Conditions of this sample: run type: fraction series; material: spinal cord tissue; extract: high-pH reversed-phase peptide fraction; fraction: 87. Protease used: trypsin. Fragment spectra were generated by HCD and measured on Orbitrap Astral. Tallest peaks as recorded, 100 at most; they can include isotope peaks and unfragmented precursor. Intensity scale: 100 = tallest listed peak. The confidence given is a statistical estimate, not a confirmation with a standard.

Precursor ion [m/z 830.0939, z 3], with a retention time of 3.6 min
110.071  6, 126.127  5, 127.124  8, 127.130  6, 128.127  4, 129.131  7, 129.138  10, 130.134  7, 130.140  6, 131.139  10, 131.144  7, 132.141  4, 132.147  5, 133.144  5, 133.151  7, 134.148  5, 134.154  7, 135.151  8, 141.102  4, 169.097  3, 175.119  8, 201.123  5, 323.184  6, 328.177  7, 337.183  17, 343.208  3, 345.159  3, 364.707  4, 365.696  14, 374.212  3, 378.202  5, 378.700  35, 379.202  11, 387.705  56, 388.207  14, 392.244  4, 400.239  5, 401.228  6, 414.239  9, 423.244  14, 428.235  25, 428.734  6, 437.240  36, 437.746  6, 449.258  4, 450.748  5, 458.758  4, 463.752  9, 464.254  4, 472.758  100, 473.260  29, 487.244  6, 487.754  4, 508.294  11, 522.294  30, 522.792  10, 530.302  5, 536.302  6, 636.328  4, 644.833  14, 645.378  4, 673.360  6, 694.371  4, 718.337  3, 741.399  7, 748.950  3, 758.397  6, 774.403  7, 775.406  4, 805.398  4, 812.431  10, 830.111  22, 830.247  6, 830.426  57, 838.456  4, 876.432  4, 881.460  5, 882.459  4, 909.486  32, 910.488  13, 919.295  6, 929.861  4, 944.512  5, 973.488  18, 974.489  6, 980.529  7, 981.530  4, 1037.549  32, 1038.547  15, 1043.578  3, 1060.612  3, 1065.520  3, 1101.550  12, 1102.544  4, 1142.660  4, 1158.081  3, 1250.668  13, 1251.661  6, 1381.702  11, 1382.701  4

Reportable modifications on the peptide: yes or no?
Yep: a TMTpro tag on the N-terminus and oxidation on M18.

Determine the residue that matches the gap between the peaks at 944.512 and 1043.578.
Between the peaks lies a gap of 99.066, matching valine (V), for which the residue mass is 99.068.

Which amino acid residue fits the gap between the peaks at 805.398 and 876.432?
The spacing of 71.034 matches alanine (A), whose residue mass is 71.037.

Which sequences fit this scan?
(tmtpro)-SGSHTVAVMNVGAPAAGM(ox)NAAVR
Probability: 99%
Not ruled out: none in contention

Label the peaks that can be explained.
175.119 is y1, 530.302 is y5, 805.398 is y8, 876.432 is y9, 973.488 is y10, 487.244 is y10++, 1101.550 is y12, 392.244 is b1, 536.302 is b3, 673.360 is b4, 337.183 is b4++, 774.403 is b5, 387.705 is b5++, 437.240 is b6++, 944.512 is b7, 472.758 is b7++, 1043.578 is b8, 522.294 is b8++, 644.833 is b10++, 694.371 is b11++, 758.397 is b13++, 741.399 is y8-CH4SO, 812.431 is y9-CH4SO, 909.486 is y10-CH4SO, 980.529 is y11-CH4SO, 1037.549 is y12-CH4SO, 1381.702 is y15-CH4SO, 328.177 is b4-H2O++, 378.700 is b5-H2O++, 428.235 is b6-H2O++, 463.752 is b7-H2O++, 636.328 is b10-NH3++, 141.102 is int. AP-CO, 169.097 is int. AP, 201.123 is int. TV, 345.159 is int. VMN, 110.071 is immonium H, 126.127 is tag reporter, 127.124 is tag reporter, 127.130 is tag reporter, 128.127 is tag reporter, 129.131 is tag reporter, 129.138 is tag reporter, 130.134 is tag reporter, 130.140 is tag reporter, 131.139 is tag reporter, 131.144 is tag reporter, 132.141 is tag reporter, 132.147 is tag reporter, 133.144 is tag reporter, 133.151 is tag reporter, 134.148 is tag reporter, 134.154 is tag reporter, 135.151 is tag reporter, 379.202 is b5-H2O++ isotope, 388.207 is b5++ isotope, 428.734 is b6-H2O++ isotope, 437.746 is b6++ isotope, 464.254 is b7-H2O++ isotope, 473.260 is b7++ isotope, 522.792 is b8++ isotope, 775.406 is b5 isotope, 910.488 is y10-CH4SO isotope, 974.489 is y10 isotope, 981.530 is y11-CH4SO isotope, 1038.547 is y12-CH4SO isotope, 1382.701 is y15-CH4SO isotope

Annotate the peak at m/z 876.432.
For m/z 876.432, the assignment is y9: the last 9 residues (AAGMNAAVR), charge 1+.

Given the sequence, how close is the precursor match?
That is an error of -1.9 ppm, since the calculated m/z is 830.0955.

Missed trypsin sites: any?
None present.